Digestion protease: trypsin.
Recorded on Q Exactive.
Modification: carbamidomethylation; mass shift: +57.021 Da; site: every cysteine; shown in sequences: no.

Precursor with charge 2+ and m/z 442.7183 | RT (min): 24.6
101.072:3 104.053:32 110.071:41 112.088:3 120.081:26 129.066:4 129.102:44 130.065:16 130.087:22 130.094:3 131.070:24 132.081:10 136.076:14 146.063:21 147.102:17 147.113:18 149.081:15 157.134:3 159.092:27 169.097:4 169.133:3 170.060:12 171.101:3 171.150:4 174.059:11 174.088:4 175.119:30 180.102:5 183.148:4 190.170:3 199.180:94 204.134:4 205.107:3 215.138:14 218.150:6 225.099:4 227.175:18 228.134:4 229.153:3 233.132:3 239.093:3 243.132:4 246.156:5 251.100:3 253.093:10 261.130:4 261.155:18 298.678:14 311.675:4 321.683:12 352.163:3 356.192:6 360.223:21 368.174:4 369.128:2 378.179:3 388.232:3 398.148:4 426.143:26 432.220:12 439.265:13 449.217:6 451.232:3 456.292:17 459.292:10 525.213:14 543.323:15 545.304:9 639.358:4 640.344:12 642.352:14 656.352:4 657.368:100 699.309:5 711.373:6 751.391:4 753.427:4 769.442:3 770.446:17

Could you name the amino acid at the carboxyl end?
It is lysine (K).

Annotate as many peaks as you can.
immonium M 104.053, immonium H 110.071, y1-H2O 129.102, y1-NH3 130.087, a1 146.063, y1 147.113, b1 174.059, y2 204.134, y3 261.155, y6²⁺ 298.678, int DHV 352.163, y7²⁺ 356.192, y4 360.223, a3 398.148, b3 426.143, int DHVV 451.232, y5 459.292, b4 525.213, y7 711.373

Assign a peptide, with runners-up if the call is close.
(+42.01)-MDHVVGGK [0.99]

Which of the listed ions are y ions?
y1, y2, y3, y4, y5, y6 and y7.